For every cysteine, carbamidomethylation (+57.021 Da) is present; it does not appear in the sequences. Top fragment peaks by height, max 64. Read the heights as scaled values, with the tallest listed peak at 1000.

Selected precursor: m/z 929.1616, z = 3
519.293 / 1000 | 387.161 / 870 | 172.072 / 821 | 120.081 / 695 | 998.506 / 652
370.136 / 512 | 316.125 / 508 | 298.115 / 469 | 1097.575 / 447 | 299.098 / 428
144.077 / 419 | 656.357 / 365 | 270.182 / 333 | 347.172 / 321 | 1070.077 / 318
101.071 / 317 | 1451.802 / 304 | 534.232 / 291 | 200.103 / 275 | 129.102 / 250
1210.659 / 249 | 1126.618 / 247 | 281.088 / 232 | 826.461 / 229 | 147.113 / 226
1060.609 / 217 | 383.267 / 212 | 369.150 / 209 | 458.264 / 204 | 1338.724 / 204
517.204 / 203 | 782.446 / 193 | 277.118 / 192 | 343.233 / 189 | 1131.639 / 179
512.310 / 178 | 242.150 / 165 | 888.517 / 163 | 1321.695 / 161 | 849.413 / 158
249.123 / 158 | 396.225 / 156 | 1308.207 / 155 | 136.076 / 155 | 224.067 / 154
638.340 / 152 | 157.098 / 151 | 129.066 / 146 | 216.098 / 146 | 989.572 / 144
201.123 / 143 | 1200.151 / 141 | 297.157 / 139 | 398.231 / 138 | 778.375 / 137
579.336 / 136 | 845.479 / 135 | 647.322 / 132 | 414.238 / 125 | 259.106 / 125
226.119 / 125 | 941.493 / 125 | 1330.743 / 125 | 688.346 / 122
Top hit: [Carbamyl]-QSGAFLSTSEGLILQLVGDAVHPQFK
ID confidence: 99%
Close rivals: none
Modifications: carbamylation on the N-terminus | Molecular formula: C125H197N33O39 | Theoretical neutral mass: 2784.4446 Da | Intensity explained: 71% | Backbone bonds with an ion: 16 of 25 | From protein: Isochorismatase domain-containing protein 2 (ISOC2, Q96AB3) | Residues: 153-178
Assigned peaks: 147.113 (y1), 519.293 (y4), 656.357 (y5), 826.461 (y7), 941.493 (y8), 998.506 (y9), 1097.575 (y10), 1210.659 (y11), 1338.724 (y12), 1451.802 (y13), 1070.077 (y20²⁺), 1126.618 (y21²⁺), 1200.151 (y22²⁺), 172.072 (b1), 259.106 (b2), 316.125 (b3), 387.161 (b4), 534.232 (b5), 647.322 (b6), 129.102 (y1-H2O), 1321.695 (y12-NH3), 298.115 (b3-H2O), 299.098 (b3-NH3), 369.150 (b4-H2O), 370.136 (b4-NH3), 517.204 (b5-NH3), 144.077 (a1), 129.066 (int GA), 157.098 (int VG), 201.123 (int LS), 216.098 (int SGA), 226.119 (int PQ), 242.150 (int LQ), 270.182 (int LVG), 101.071 (imm Q), 120.081 (imm F)

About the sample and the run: Taxonomy: Homo sapiens. The sample: material: cell line; strain: SNU119. Proteins were proteolysed with trypsin. Acquired with HCD fragmentation.